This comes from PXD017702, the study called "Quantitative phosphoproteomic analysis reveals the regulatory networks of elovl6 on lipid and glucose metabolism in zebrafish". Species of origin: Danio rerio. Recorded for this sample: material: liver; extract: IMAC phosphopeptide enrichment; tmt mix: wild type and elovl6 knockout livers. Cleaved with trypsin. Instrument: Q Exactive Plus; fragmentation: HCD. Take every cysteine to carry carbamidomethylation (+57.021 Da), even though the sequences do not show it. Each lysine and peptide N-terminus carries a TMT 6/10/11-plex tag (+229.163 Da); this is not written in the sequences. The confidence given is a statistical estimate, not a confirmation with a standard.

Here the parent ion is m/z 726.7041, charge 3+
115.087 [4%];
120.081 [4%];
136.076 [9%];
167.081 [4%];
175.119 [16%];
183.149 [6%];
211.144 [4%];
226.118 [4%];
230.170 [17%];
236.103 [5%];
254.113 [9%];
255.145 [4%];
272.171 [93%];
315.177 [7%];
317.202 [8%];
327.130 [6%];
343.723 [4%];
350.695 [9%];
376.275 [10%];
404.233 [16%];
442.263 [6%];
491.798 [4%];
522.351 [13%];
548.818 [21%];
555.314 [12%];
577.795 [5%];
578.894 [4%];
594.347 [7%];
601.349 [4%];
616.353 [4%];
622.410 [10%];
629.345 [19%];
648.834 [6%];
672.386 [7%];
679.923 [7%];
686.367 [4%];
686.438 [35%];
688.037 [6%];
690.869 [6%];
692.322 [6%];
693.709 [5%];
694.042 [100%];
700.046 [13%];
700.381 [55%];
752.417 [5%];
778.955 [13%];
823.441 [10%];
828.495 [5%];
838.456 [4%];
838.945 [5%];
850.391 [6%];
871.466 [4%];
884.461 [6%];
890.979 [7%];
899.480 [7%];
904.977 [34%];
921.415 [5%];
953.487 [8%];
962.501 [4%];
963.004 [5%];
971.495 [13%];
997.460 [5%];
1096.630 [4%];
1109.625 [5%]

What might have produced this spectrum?
SSPQAPSSPLFSAPRS(+79.97)PR
Assignment confidence: 99%
Close rivals: none close

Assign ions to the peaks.
175.12 [y1], 272.17 [y2], 692.32 [y5], 850.39 [y7], 997.46 [y8], 317.20 [b1], 404.23 [b2], 629.35 [b4], 700.38 [b5], 884.46 [b7], 971.50 [b8], 255.15 [y2-17], 594.35 [y5-98], 752.42 [y7-98], 899.48 [y8-98], 1109.63 [y10-98], 555.31 [y10-98^2+], 690.87 [y13-98^2+], 838.95 [y16-98^2+], 953.49 [b8-18], 904.98 [b16-98^2+], 601.35 [a4], 672.39 [a5], 694.04 [parent-98^3+], 183.15 [int(PL-28)], 211.14 [int(PL)], 226.12 [int(PQ)], 120.08 [F immonium], 230.17 [whole tag]

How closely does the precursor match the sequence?
With a calculated m/z of 726.7017, the error comes to +3.3 ppm.

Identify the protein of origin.
Protein phosphatase 1, regulatory subunit 13-like (ppp1r13l, Q1L9A3), residues 188 to 205.

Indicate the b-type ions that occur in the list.
b1, b2, b4, b5, b7 and b8.

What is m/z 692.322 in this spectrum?
The peak at m/z 692.322 comes from y5, that is, the last 5 residues (PRSPR), charge 1+.